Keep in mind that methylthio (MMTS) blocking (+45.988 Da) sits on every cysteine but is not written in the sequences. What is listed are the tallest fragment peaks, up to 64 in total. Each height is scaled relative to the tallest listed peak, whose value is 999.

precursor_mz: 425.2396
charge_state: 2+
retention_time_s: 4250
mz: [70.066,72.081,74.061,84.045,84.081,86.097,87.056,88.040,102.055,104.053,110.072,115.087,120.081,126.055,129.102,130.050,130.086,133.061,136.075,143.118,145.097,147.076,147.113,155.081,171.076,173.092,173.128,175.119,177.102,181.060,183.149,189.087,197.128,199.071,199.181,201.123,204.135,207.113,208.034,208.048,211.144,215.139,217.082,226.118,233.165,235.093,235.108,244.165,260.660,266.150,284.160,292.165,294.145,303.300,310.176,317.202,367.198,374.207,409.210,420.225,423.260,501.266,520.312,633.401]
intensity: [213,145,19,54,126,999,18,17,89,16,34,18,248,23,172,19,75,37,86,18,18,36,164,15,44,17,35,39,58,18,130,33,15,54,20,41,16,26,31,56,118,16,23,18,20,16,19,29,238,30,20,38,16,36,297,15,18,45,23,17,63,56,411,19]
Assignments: P immonium at 70.066; E-H2O immonium at 84.045; K-NH3 immonium at 84.081; L/I immonium at 86.097; a1+ at 102.055; y1-H2O+ at 129.102; y1-NH3+ at 130.086; Y immonium at 136.075; y1+ at 147.113; SL-CO internal at 173.128; LP-CO internal at 183.149; a2+ at 189.087; b2-H2O+ at 199.071; SL internal at 201.123; LP internal at 211.144; b2+ at 217.082; y4++ at 260.660; y2-H2O+ at 292.165; y2+ at 310.176; y5++ at 317.202; PIY internal at 374.207; b4-H2O+ at 409.210; y3+ at 423.260; y4+ at 520.312; y5+ at 633.401
Potential peptides:
1. ESLPIYK, confident
PTMs: none
Formula: C40H64N8O12
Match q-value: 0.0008
Protein's organism: Mus musculus
Neutral mass: 848.465 Da

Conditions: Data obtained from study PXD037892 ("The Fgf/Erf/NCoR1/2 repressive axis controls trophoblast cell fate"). Source organism: Mus musculus. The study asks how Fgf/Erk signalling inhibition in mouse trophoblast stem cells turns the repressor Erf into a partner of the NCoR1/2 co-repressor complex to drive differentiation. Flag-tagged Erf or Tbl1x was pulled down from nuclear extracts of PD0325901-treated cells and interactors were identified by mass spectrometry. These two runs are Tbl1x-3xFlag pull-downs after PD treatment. Experimental condition: strain: TSGFP trophoblast stem cell line; material: trophoblast stem cells; genotype: Tbl1x-3xFlag overexpression; treatment: PD0325901; dose: 3 µM; extract: anti-FLAG co-immunoprecipitation of nuclear extract, on-bead digest; method: Q Exactive HF. The sample was digested using trypsin. Ions fragmented via HCD.